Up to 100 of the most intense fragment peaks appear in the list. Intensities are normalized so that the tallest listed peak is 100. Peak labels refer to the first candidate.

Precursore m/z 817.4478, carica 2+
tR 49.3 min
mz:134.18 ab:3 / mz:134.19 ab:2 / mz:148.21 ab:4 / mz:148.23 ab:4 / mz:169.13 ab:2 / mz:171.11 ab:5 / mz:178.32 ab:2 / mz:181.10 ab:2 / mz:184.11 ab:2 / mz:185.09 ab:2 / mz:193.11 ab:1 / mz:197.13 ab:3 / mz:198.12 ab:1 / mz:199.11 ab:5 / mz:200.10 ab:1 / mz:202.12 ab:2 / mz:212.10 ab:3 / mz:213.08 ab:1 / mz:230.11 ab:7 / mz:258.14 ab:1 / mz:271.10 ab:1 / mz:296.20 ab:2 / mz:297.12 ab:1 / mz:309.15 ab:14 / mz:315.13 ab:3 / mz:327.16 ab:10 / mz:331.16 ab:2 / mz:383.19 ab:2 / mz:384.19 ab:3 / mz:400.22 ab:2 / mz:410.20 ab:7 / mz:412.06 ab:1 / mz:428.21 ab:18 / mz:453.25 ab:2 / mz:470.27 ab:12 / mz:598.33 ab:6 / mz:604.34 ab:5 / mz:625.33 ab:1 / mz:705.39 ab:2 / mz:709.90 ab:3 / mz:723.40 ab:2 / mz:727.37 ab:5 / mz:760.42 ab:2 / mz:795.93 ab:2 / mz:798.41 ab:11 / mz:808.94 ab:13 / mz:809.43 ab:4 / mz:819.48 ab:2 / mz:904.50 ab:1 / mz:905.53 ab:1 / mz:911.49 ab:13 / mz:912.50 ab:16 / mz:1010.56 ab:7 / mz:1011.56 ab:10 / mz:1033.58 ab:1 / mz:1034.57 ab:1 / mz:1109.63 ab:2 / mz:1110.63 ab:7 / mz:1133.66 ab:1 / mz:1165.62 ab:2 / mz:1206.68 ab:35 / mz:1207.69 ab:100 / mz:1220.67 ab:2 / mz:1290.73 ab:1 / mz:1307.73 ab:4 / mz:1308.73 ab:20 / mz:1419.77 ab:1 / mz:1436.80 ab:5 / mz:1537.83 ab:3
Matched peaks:
- 470.27: y4
- 598.33: y5 +Q
- 727.37: y6 +E
- 798.41: y7 +A
- 911.49: y8 +L
- 1010.56: y9 +V
- 1109.63: y10 +V
- 1206.68: y11 +P
- 1307.73: y12 +T
- 199.11: b2 +PT
- 327.16: b3 +Q
- 428.21: b4 +T
- 723.40: b7 +PVV
- 453.25: y4-NH3
- 181.10: b2-H2O
- 309.15: b3-H2O
- 410.20: b4-H2O
- 705.39: b7-H2O
- 171.11: a2
- 400.22: a4
- 169.13: PV-CO internal
- 197.13: PV internal
- 202.12: TQ-CO internal
- 212.10: TQ-H2O internal
- 230.11: TQ internal
- 296.20: PVV internal
- 331.16: TQT internal
Peptide candidates:
1. PTQTPVVLAEQPPTR 99%
Theoretical neutral mass: 1632.8835 Da
Observed mass: 1632.881 Da
Termini: one end was not made by the enzyme

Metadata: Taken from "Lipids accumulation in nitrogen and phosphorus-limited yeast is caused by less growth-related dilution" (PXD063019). Species listed for the study: Yarrowia lipolytica and Rhodotorula toruloides. Sample conditions: strain: IFO0880; material: cells; method: label-free data-dependent acquisition, Orbitrap Fusion Lumos. The protease here was trypsin. For these spectra the fragmentation method was HCD.